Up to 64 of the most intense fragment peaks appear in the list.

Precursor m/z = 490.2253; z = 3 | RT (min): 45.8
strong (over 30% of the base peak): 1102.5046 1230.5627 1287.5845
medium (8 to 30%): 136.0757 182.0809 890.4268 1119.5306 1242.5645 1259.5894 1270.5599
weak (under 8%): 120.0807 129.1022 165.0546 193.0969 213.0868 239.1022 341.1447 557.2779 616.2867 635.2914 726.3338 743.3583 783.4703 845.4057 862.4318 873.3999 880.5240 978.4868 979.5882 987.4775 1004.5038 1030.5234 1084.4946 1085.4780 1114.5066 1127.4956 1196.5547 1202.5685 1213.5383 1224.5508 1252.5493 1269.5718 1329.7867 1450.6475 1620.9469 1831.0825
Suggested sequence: RERDWFPDQGY [99%]
Calculated monoisotopic mass: 1467.6531 Da
Backbone bonds with an ion: 7 of 10
Source protein: Protein PRRC2C (PRRC2C, Q9Y520)
Precursor neutral mass: 1467.654 Da
What each peak is: 182.0809 [y1+]; 239.1022 [y2+]; 557.2779 [b4+]; 743.3583 [b5+]; 890.4268 [b6+]; 987.4775 [b7+]; 1102.5046 [b8+]; 1230.5627 [b9+]; 1287.5845 [b10+]; 726.3338 [b5-NH3+]; 873.3999 [b6-NH3+]; 1084.4946 [b8-H2O+]; 1085.4780 [b8-NH3+]; 1213.5383 [b9-NH3+]; 1269.5718 [b10-H2O+]; 1270.5599 [b10-NH3+]; 635.2914 [b10-H2O++]; 862.4318 [a6+]; 1202.5685 [a9+]; 1259.5894 [a10+]; 213.0868 [int. PD]; 341.1447 [int. PDQ]; 120.0807 [immonium F]; 136.0757 [immonium Y]

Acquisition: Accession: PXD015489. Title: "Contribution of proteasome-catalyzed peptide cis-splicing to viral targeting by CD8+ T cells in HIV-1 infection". The sample under study is from Homo sapiens. Sample details: strain: C8166; material: T cell line cells; treatment: uninfected; extract: HLA class I-bound peptides (W6/32 immunoprecipitation). Was there a digestion step? No, the peptides were measured without protease treatment. Data were collected on Orbitrap Fusion Lumos.